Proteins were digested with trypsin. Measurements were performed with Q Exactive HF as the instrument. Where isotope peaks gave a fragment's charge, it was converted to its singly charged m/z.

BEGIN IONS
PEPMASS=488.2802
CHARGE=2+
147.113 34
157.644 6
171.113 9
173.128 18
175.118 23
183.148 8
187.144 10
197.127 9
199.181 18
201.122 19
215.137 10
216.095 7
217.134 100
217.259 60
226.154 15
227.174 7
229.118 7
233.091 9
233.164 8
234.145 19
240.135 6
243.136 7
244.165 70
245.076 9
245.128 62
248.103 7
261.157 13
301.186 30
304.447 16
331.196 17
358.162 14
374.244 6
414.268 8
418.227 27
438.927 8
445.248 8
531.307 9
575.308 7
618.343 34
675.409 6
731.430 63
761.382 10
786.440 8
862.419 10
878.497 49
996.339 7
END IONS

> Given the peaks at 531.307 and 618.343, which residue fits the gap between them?
The gap comes to 87.036. The residue that fits is serine (S), residue mass 87.032.

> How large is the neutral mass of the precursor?
(m/z − 1.00728) × 2 = 974.546 Da.

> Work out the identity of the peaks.
* 147.113 = y1+ +K
* 244.165 = y2+ +P
* 331.196 = y3+ +S
* 418.227 = y4+ +S
* 531.307 = y5+ +I
* 618.343 = y6+ +S
* 731.430 = y7+ +L
* 878.497 = y8+ +F
* 245.128 = b2+ +PF
* 445.248 = b4+ +LS
* 226.154 = y2-H2O+
* 217.134 = a2+
* 173.128 = LS-CO internal
* 201.122 = LS internal
* 233.164 = FL-CO internal
* 261.157 = FL internal

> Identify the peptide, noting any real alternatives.
PFLSISSPK, probability 99%

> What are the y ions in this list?
y1, y2, y3, y4, y5, y6, y7 and y8.

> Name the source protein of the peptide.
Neuroblast differentiation-associated protein AHNAK (AHNAK, Q09666), residues 3406 to 3414.